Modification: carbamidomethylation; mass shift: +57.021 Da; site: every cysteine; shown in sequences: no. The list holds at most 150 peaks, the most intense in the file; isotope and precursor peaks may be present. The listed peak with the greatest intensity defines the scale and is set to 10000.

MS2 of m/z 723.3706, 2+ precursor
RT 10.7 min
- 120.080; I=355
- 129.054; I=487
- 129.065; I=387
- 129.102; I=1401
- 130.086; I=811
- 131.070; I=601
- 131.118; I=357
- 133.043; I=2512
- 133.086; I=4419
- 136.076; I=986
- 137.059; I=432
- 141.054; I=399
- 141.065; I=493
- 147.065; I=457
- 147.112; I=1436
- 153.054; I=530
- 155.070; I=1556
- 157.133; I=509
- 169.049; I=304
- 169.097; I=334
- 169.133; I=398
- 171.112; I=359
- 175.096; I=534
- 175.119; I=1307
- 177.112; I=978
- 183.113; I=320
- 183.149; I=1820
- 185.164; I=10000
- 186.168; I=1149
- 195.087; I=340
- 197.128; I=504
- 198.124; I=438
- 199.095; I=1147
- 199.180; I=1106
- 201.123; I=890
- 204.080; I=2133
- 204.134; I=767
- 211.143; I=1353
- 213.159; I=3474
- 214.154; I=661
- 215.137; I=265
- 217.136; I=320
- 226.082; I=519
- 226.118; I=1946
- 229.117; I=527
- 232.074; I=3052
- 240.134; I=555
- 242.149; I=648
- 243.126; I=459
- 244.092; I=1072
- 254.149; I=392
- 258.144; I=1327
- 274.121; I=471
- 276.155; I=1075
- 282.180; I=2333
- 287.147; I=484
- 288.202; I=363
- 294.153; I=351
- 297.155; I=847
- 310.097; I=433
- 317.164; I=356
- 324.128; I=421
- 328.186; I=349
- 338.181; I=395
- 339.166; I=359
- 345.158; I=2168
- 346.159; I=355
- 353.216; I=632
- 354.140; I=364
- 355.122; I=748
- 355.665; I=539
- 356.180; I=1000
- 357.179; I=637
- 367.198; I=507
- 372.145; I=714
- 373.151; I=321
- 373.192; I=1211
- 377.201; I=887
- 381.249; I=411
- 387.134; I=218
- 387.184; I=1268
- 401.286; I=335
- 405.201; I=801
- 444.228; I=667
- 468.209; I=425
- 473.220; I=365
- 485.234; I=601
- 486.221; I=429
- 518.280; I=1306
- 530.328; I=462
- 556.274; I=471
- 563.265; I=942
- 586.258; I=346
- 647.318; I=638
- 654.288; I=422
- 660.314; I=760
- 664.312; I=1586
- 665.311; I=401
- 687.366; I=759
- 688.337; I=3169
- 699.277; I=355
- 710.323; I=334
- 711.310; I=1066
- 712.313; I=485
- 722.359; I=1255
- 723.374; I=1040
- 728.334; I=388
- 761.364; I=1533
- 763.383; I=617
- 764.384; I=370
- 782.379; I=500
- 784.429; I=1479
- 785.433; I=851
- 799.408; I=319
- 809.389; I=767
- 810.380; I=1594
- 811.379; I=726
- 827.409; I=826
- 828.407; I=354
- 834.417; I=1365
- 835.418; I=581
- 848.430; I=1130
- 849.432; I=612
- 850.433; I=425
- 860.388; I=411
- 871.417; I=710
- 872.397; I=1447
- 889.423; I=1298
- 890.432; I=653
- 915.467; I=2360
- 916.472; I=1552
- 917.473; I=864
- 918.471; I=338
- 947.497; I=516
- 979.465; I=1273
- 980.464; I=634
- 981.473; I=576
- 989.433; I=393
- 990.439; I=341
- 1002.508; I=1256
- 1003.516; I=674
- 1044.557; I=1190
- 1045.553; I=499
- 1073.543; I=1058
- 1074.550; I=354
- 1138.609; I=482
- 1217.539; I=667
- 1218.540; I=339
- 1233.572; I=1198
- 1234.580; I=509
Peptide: VICAIQNELEEK (confident, 99%)
Molecular formula: C61H104N16O22S
Theoretical neutral mass: 1444.7232 Da
Bond coverage: 10 of 11
Precursor neutral mass: 1444.727 Da
Peptide ends: one end was not made by the enzyme
Fragment ions:
129.102 y1-18
130.086 y1-17
133.043 imm(C(cam))
147.112 y1
185.164 a2
186.168 a2 M+1
213.159 b2
258.144 y2-18
276.155 y2
339.166 int(NEL-18)
345.158 int(ICA)
346.159 int(ICA) M+1
357.179 int(NEL)
373.192 b3
387.184 y3-18
405.201 y3
444.228 b4
473.220 int(CAIQ)
485.234 int(IQNE)
486.221 int(NELE)
518.280 y4
647.318 y5
761.364 y6
782.379 b7-17
799.408 b7
871.417 y7-18
872.397 y7-17
889.423 y7
890.432 y7 M+1
1002.508 y8
1003.516 y8 M+1
1073.543 y9
1074.550 y9 M+1
1233.572 y10
1234.580 y10 M+1

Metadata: The sample material stems from Arabidopsis thaliana. The study asks which kinases phosphorylate the plant transcriptional co-regulator RCD1 and where. Recombinant GST-RCD1 was phosphorylated in vitro by each of four photoregulatory protein kinases (PPK1-4) or left without kinase, and phosphopeptides were mapped by LC-MS/MS; an in vivo immunoprecipitate of RCD1 from Arabidopsis was also analysed. Cleaved with trypsin. These are HCD spectra acquired on Q Exactive HF.